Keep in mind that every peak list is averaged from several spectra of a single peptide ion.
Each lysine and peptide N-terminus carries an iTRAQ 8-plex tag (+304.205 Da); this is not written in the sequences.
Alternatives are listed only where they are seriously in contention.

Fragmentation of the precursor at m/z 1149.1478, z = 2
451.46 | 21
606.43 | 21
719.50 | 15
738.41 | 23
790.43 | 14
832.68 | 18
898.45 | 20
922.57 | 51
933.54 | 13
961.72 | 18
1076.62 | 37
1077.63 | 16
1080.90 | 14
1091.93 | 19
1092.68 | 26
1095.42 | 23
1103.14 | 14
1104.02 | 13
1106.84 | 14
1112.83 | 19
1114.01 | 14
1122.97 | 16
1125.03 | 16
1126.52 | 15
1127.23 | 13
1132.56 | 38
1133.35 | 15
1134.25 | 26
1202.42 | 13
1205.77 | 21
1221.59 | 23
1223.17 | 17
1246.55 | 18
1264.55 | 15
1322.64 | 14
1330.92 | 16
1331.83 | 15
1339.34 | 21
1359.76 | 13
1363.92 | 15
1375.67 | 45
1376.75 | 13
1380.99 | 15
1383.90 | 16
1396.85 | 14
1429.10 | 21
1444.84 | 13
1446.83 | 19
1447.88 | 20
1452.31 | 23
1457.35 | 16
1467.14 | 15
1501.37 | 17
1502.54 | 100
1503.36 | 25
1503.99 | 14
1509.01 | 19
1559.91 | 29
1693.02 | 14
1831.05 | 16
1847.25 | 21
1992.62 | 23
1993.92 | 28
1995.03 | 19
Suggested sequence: AVMILEDEGIAITADK
How sure: high, 99%
Runners-up: none close
Modifications: only the fixed ones
Theoretical neutral mass: 2296.2810 Da
Annotation:
ion	m/z
y6	922.57
b10	1375.67
b7	1076.62
b12	1559.91
y8	1092.68
y9	1221.59
y4	738.41
b8	1205.77
b3	606.43
y1	451.46
b11	1446.83
b6 or y15(2+)	961.72
b5	832.68
b7 M+1	1077.63
b4	719.50
a6	933.54
b10 M+1	1376.75

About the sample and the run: The sample is from Arabidopsis thaliana. The fragmentation method was CID. Fragments were measured at unit resolution, so match them within 0.5 m/z.